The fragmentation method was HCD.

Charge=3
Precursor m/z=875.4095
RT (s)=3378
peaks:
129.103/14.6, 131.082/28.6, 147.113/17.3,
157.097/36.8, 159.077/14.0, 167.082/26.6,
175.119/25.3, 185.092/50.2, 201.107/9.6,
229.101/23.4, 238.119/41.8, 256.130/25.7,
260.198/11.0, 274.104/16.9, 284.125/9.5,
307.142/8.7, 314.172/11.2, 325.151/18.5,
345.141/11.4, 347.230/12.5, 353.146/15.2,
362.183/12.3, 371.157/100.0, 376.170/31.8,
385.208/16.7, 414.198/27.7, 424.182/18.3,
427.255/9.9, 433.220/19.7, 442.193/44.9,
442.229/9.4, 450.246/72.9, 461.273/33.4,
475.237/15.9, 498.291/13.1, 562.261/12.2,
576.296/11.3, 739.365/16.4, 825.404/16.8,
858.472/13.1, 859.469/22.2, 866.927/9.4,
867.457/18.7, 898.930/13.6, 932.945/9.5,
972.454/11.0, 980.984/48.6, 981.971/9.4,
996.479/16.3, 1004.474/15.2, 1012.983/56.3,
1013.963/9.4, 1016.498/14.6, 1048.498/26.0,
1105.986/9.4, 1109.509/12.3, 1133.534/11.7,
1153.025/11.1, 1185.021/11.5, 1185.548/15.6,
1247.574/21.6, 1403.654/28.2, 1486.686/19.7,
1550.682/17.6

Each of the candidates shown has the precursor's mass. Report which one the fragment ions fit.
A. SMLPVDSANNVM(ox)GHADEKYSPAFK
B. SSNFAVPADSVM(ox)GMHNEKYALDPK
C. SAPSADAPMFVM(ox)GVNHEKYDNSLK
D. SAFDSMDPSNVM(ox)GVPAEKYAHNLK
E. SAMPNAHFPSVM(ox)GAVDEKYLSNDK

C

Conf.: confident
Explained peaks: {"371.157": "int. PSAD", "1012.983": "y17++", "980.984": "y17-CH4SO++", "442.193": "int. PSADA", "238.119": "b3-H2O", "461.273": "y4", "376.170": "int. PMF", "131.082": "a2", "414.198": "b5", "1048.498": "y18++", "256.130": "b3", "867.457": "y7", "325.151": "b4-H2O", "147.113": "y1", "274.104": "int. SAD", "825.404": "y14++", "739.365": "y6", "475.237": "int. PMFV", "1004.474": "y17-NH3++", "129.103": "y1-H2O", "1016.498": "y18-CH4SO++", "159.077": "b2", "898.930": "y15++", "347.230": "y3", "345.141": "int. SADA", "576.296": "y5", "260.198": "y2", "284.125": "int. DAP"}